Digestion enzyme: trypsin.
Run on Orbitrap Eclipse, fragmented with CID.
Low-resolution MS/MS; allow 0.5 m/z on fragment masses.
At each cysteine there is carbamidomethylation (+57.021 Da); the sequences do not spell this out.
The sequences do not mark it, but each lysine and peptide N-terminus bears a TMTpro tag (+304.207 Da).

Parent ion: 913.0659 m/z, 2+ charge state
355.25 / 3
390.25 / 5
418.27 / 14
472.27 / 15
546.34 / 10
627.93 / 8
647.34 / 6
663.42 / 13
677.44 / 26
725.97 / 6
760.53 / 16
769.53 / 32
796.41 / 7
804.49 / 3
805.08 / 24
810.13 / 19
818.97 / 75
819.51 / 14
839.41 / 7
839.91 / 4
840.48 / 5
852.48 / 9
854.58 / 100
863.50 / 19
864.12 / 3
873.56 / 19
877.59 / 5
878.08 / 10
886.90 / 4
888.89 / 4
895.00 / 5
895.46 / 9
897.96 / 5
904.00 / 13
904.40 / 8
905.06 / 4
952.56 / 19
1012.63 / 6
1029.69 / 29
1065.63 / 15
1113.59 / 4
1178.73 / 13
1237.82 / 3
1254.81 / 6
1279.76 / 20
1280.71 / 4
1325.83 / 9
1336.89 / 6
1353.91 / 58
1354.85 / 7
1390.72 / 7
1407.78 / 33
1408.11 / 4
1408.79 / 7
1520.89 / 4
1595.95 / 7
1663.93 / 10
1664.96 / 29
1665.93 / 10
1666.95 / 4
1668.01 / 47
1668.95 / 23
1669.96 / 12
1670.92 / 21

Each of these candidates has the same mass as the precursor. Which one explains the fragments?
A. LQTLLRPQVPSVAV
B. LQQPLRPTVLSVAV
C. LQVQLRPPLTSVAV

Selected: A, LQTLLRPQVPSVAV. Match counts for b and y ions: 21 for A, 8 for B and 9 for C.

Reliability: 99%
Peak identities: 854.58 b13 2+, 818.97 b12 2+, 1353.91 b9, 1407.78 y13, 769.53 b11 2+, 1029.69 b6, 677.44 b9 2+, 1279.76 y12, 952.56 y9, 873.56 b5, 760.53 b4, 472.27 y5, 1065.63 y10, 418.27 b1, 904.00 p-H2O 2+, 1178.73 y11, 546.34 b2, 1325.83 a9, 627.93 b8 2+, 796.41 y8, 1390.72 y13-NH3, 1354.85 b9 13C, 1254.81 b8, 1012.63 b6-NH3, 725.97 b10 2+, 1336.89 b9-NH3, 647.34 b3, 390.25 a1, 1280.71 y12 13C, 1520.89 b11-NH3, 1237.82 b8-NH3